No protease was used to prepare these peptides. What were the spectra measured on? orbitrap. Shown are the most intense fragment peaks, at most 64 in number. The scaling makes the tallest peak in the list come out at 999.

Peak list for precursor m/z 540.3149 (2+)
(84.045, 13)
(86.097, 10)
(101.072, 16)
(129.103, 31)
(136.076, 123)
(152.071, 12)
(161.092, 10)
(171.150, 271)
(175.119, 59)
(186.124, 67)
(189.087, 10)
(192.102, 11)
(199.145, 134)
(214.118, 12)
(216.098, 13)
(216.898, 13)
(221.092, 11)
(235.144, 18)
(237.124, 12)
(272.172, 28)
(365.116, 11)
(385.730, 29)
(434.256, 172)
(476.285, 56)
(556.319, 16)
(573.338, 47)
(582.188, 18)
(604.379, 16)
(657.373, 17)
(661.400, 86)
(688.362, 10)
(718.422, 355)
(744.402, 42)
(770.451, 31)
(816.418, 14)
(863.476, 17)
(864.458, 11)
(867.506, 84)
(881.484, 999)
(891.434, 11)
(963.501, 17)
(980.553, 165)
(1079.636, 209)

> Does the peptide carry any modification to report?
None to report.

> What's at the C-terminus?
Arginine (R).

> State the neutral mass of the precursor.
First m/z − 1.00728, then × 2: 1078.615 Da.

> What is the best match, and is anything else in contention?
- VVYGGKSTIR, probability 99%

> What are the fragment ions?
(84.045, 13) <n/a>
(86.097, 10) <immonium L/I>
(101.072, 16) <n/a>
(129.103, 31) <n/a>
(136.076, 123) <immonium Y>
(152.071, 12) <n/a>
(161.092, 10) <internal-ST-CO>
(171.150, 271) <a2>
(175.119, 59) <y1>
(186.124, 67) <internal-GK>
(189.087, 10) <internal-ST>
(192.102, 11) <n/a>
(199.145, 134) <b2>
(214.118, 12) <n/a>
(216.098, 13) <n/a>
(216.898, 13) <n/a>
(221.092, 11) <internal-YG>
(235.144, 18) <n/a>
(237.124, 12) <n/a>
(272.172, 28) <n/a>
(365.116, 11) <n/a>
(385.730, 29) <n/a>
(434.256, 172) <n/a>
(476.285, 56) <y4>
(556.319, 16) <n/a>
(573.338, 47) <n/a>
(582.188, 18) <n/a>
(604.379, 16) <y5>
(657.373, 17) <n/a>
(661.400, 86) <y6>
(688.362, 10) <n/a>
(718.422, 355) <y7>
(744.402, 42) <n/a>
(770.451, 31) <n/a>
(816.418, 14) <n/a>
(863.476, 17) <y8-H2O>
(864.458, 11) <y8-NH3>
(867.506, 84) <n/a>
(881.484, 999) <y8>
(891.434, 11) <n/a>
(963.501, 17) <n/a>
(980.553, 165) <y9>
(1079.636, 209) <n/a>

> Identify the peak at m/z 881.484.
What appears at m/z 881.484 is y8, namely the last 8 residues (YGGKSTIR), charge 1+.

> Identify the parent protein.
U4/U6 small nuclear ribonucleoprotein Prp31 (PRPF31, Q8WWY3), residues 433 to 442.

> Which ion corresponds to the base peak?
m/z 881.484 corresponds to y8, i.e. the last 8 residues (YGGKSTIR), charge 1+.